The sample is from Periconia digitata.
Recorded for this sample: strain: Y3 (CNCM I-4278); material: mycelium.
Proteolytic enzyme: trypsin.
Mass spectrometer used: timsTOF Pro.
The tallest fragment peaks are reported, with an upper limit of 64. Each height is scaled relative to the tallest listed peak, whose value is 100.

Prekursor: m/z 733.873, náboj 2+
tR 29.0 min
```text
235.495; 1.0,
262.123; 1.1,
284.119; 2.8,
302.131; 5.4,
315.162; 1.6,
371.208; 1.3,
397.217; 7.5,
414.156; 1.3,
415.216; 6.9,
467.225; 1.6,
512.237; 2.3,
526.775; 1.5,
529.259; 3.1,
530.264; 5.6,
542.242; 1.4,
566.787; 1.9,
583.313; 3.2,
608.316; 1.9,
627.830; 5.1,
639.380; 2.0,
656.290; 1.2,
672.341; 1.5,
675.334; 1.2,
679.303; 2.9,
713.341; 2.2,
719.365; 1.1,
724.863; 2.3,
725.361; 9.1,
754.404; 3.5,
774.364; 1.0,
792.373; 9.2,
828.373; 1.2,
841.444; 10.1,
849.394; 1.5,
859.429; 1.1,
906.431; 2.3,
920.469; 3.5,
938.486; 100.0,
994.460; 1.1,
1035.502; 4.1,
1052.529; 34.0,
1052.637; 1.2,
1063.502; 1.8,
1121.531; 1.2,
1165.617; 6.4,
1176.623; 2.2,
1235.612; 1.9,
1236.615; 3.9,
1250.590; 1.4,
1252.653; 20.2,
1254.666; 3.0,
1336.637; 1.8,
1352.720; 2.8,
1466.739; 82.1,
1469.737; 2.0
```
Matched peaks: y5 (639.380), y6 +D (754.404), y7 +S (841.444), y8 +P (938.486), y9 +N (1052.529), y9++ (526.775), y10 +L (1165.617), y10++ (583.313), y11 +S (1252.653), b3 +DVS (302.131), b4 +L (415.216), b5 +N (529.259), b7 +PS (713.341), b8 +D (828.373), y8-H2O (920.469), y9-NH3 (1035.502), y11-NH3 (1235.612), b3-H2O (284.119), b5-NH3 (512.237), prec-H2O++ (724.863), prec-NH3++ (725.361), prec (1466.739), int(PSDIE) (542.242), int(PSDIEH) (679.303)
First choice: DVSLNPSDIEHLK
Confidence in the match: 99%
Share of listed intensity explained: 81%; Bonds covered: 7 of 12; Source protein: Phospholipase A-2-activating protein (PDIGIT_LOCUS3221, A0A9W4XFV3); Location: 534-546; Protein's organism: Periconia digitata; Observed mass: 1465.731 Da; Order taken from the database: D1-V2, I9-K13